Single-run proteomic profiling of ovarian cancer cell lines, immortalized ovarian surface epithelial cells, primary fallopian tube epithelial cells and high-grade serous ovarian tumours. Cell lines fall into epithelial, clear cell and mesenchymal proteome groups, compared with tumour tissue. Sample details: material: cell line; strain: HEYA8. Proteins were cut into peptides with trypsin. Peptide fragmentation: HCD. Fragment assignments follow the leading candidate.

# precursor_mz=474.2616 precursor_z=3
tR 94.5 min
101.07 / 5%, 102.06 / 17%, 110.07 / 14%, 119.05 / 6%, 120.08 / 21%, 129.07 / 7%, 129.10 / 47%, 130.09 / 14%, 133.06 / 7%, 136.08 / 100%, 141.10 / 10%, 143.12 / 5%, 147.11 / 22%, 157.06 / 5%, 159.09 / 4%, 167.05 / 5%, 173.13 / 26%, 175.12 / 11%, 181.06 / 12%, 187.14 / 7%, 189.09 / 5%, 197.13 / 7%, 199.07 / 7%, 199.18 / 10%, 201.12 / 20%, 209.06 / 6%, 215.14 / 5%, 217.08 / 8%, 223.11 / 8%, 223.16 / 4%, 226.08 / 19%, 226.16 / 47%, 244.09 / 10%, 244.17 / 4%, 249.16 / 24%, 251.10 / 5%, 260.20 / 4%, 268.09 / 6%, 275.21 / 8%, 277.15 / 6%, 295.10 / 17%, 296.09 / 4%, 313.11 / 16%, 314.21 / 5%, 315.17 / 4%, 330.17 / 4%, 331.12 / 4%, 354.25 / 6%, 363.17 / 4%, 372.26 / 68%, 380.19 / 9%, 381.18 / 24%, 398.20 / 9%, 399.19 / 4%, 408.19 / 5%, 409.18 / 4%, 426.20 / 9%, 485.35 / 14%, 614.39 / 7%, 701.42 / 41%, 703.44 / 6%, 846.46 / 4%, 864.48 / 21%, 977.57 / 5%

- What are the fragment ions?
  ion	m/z
a(1)	102.06
y(1)-H2O	129.10
y(1)-NH3	130.09
imm. Y	136.08
y(1)	147.11
internal SL-CO	173.13
internal SE-CO	189.09
internal SE-H2O	199.07
internal SL	201.12
internal SE	217.08
internal YS-CO	223.11
b(2)-H2O	226.08
internal PK	226.16
b(2)	244.09
internal LY-CO	249.16
internal YS	251.10
y(2)	275.21
internal LY	277.15
b(3)-H2O	313.11
internal SLL	314.21
internal NSL	315.17
internal SEI	330.17
b(3)	331.12
y(3)-H2O	354.25
y(3)	372.26
b(4)-H2O	426.20
y(4)	485.35
y(5)	614.39
y(6)	701.42
y(7)-H2O	846.46
y(7)	864.48
y(8)	977.57

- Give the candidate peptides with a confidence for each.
    ENSLLYSEIPKK: 99%